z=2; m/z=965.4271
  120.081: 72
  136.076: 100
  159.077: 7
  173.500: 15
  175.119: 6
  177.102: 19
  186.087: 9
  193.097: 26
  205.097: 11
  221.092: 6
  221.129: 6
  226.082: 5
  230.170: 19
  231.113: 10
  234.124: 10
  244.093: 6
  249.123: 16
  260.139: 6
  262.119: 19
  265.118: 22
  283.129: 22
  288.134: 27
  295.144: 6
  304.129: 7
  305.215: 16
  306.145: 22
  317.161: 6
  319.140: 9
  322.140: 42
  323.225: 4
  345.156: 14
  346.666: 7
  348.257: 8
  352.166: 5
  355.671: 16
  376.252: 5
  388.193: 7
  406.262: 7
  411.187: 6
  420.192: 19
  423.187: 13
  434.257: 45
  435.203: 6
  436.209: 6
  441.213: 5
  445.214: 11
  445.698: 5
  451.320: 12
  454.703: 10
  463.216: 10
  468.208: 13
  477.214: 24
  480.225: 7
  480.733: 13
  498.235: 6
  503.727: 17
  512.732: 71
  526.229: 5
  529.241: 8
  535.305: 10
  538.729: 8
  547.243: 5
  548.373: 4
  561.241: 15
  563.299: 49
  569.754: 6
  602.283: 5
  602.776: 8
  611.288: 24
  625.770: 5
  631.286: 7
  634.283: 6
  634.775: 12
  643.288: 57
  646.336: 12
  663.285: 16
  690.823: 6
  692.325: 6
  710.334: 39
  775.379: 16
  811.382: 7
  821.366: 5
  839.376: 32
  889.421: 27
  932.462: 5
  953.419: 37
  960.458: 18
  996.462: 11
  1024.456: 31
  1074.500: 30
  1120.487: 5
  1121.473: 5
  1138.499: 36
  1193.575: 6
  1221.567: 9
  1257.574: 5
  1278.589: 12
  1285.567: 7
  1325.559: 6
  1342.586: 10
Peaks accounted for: {"y2": 283.129, "b1": 434.257, "b2": 563.299, "b3": 710.334, "b4": 839.376, "b5": 953.419, "b6": 1024.456, "b7": 1138.499, "b8": 1285.567, "b9": 1342.586, "y2-H2O": 265.118, "y3-H2O": 322.140, "y4-H2O": 423.187, "b3-CH4SO": 646.336, "b3-H2O": 692.325, "b4-CH4SO": 775.379, "b4-H2O": 821.366, "b5-CH4SO": 889.421, "b6-CH4SO": 960.458, "b7-CH4SO": 1074.500, "b7-H2O": 1120.487, "b7-NH3": 1121.473, "b8-CH4SO": 1221.567, "b9-CH4SO": 1278.589, "b9-NH3": 1325.559, "a1": 406.262, "a2": 535.305, "a4": 811.382, "a6": 996.462, "a8": 1257.574, "internal-GFT-H2O": 288.134, "internal-GFT": 306.145, "internal-NFG": 319.140, "internal-FGF": 352.166, "imm. F": 120.081, "imm. Y": 136.076, "intact tag": 305.215}
Peptide: [TMTpro]-EEM[Oxidation]ENANFGFTGYT (prob. 0.99)
PTMs: a TMTpro tag on the N-terminus and oxidation on M3 | Share of listed intensity explained: 53% | Backbone bonds with an ion: 10 of 13 | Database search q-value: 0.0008 | Neutral mass: 1928.840 Da | Residues the ladder does not order: F10-G12, Y13-T14

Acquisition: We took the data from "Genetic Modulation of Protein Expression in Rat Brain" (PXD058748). Sample: Rattus norvegicus. Experimental condition: material: whole brain. Peptides were generated by digestion with trypsin. Measured on Orbitrap Fusion (HCD).